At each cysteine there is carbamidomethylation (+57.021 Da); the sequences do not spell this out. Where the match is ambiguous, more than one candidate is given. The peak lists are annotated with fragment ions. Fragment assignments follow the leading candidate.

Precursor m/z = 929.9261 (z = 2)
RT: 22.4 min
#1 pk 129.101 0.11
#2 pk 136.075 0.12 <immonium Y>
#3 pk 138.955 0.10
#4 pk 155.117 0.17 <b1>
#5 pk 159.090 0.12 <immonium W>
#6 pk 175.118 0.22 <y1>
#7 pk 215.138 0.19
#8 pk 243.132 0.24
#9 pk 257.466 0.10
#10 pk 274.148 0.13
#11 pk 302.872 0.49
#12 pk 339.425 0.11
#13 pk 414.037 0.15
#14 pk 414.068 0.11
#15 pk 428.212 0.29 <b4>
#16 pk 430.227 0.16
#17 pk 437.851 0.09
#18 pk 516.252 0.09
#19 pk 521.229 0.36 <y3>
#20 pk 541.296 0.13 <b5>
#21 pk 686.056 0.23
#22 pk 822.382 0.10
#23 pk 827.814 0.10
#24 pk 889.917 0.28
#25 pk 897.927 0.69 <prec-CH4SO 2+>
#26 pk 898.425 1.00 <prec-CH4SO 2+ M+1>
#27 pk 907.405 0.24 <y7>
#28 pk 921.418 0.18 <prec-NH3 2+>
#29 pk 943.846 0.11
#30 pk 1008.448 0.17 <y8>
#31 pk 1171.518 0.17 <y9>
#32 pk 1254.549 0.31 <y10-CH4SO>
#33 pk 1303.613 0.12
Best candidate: (+26)-KGTDIM(ox)YTGTLDCWR, favoured, 75% / anything else, outside chance, 25%
Precursor neutral mass: 1857.838 Da

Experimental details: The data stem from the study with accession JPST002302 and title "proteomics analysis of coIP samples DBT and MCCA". The sample under study is from Mus musculus. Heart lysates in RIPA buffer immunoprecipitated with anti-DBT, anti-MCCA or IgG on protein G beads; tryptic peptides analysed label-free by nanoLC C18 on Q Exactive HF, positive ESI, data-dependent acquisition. Sample details: genotype: wild type; treatment: anti-MCCA antibody pull-down. The digestion used trypsin. Fragmentation used: HCD.